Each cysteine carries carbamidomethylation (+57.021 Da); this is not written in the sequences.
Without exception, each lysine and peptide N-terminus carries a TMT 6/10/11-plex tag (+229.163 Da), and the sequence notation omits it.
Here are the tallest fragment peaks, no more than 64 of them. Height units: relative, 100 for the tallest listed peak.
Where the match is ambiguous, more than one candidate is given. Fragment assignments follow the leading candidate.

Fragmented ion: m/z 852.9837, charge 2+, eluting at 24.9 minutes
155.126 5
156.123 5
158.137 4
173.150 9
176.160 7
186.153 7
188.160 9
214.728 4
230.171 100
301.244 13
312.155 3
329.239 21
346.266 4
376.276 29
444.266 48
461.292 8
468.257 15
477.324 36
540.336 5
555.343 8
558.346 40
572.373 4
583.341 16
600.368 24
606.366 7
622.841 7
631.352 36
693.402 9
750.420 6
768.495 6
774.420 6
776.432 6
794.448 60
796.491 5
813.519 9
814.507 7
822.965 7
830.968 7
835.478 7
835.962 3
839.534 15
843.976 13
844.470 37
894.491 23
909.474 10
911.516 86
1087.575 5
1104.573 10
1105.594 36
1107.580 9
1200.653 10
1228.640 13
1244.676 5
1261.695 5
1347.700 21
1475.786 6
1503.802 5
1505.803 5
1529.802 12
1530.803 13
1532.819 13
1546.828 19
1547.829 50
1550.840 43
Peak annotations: 376.28 is y1; 477.32 is y2; 606.37 is y3; 693.40 is y4; 794.45 is y5; 909.47 is y6; 1105.59 is y8; 1261.70 is y9; 631.35 is y9^2; 329.24 is b1; 444.27 is b2; 600.37 is b3; 796.49 is b5; 911.52 is b6; 1228.64 is b9; 776.43 is y5-18; 1244.68 is y9-17; 622.84 is y9-17^2; 583.34 is b3-17; 894.49 is b6-17; 301.24 is a1; 572.37 is a3; 768.50 is a5; 843.98 is precursor-18^2; 844.47 is precursor-17^2; 312.16 is int(PVD); 468.26 is int(DRPV); 230.17 is tag ion
Putative peptide: VDRPVDTSETK
Certainty: 99%
Modifications: only the fixed ones
Formula: C67[13C]8H127N17[15N]2O25
Theoretical neutral mass: 1703.9460 Da
Species: Mus musculus
Observed mass: 1703.953 Da
Stretches of unproven order: P4-V5

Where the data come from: The sample derives from Mus musculus. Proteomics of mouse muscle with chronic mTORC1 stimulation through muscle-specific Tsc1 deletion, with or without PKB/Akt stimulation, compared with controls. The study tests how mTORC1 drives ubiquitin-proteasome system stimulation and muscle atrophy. Proteins were digested with trypsin. MS used: Q Exactive HF.